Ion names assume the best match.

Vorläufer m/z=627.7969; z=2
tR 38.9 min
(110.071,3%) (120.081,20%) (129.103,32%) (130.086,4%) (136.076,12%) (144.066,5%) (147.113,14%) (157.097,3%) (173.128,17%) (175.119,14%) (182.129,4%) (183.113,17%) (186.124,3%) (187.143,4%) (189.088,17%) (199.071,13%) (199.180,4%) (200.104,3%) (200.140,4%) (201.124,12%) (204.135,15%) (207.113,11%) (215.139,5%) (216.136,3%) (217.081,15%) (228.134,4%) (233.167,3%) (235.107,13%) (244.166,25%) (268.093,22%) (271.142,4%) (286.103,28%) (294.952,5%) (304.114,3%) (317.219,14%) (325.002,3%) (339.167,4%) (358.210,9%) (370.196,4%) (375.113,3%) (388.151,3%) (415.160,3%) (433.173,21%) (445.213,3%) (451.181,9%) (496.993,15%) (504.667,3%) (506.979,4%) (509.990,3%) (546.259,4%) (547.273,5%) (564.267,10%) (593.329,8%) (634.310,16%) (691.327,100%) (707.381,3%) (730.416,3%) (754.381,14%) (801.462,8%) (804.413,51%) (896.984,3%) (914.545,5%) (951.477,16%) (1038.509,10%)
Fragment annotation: y(1) 147.11 | y(2) 204.14 | y(3) 317.22 | y(5) 547.27 | y(6) 634.31 | y(7) 691.33 | y(8) 804.41 | y(9) 951.48 | y(10) 1038.51 | b(2) 217.08 | b(3) 304.11 | b(4) 451.18 | b(5) 564.27 | y(1)-H2O 129.10 | y(1)-NH3 130.09 | y(2)-H2O 186.12 | b(2)-H2O 199.07 | b(3)-H2O 286.10 | b(4)-H2O 433.17 | b(5)-H2O 546.26 | a(2) 189.09 | SF-CO internal 207.11 | SF internal 235.11 | GSDD internal 375.11 | imm. F 120.08
Assignment: DTSFLGSDDIGK - near certain
Calculated monoisotopic mass: 1253.5776 Da | Matched intensity: 62% | Observed mass: 1253.579 Da | Order not shown by the fragments: D1-T2

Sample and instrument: Species sampled: Homo sapiens. Peptides were generated by digestion with trypsin. How were the ions fragmented? By HCD.